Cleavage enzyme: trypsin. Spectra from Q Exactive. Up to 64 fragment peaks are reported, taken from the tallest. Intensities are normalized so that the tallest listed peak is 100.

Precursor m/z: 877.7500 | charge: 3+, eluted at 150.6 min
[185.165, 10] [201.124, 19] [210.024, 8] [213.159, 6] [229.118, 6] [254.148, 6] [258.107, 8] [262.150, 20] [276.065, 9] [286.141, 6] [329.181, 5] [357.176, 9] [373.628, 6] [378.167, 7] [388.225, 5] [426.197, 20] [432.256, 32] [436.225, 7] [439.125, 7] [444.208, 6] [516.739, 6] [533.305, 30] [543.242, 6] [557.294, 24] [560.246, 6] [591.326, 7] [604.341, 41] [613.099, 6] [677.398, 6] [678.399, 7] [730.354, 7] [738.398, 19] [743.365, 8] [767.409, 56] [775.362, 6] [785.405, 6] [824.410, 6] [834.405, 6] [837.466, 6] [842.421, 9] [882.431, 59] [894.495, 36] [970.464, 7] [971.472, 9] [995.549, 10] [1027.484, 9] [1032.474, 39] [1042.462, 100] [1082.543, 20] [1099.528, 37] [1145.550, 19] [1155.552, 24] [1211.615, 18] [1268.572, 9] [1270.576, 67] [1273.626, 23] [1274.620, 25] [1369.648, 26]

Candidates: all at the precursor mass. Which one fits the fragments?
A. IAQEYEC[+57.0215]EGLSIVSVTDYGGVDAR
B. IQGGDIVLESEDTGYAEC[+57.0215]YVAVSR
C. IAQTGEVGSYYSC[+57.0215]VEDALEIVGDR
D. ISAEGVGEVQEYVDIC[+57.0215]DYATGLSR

The answer is ISAEGVGEVQEYVDIC[+57.0215]DYATGLSR, option D. b and y ion matches: 0 for A, 2 for B, 0 for C and 15 for D.

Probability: 99%
Peaks accounted for: [(1042.462, "y9"), (1270.576, "y11"), (882.431, "y8"), (767.409, "y7"), (604.341, "y6"), (1099.528, "b11"), (432.256, "y4"), (533.305, "y5"), (1369.648, "y12"), (557.294, "b6"), (1155.552, "y10"), (262.150, "y2"), (201.124, "b2"), (276.065, "internal C[+57.0215]D"), (842.421, "b9"), (357.176, "internal EVQ"), (743.365, "b8"), (258.107, "internal QE"), (439.125, "internal C[+57.0215]DY"), (378.167, "internal YVD"), (229.118, "internal EV"), (824.410, "b9-H2O"), (286.141, "internal EGV"), (254.148, "b3-H2O")]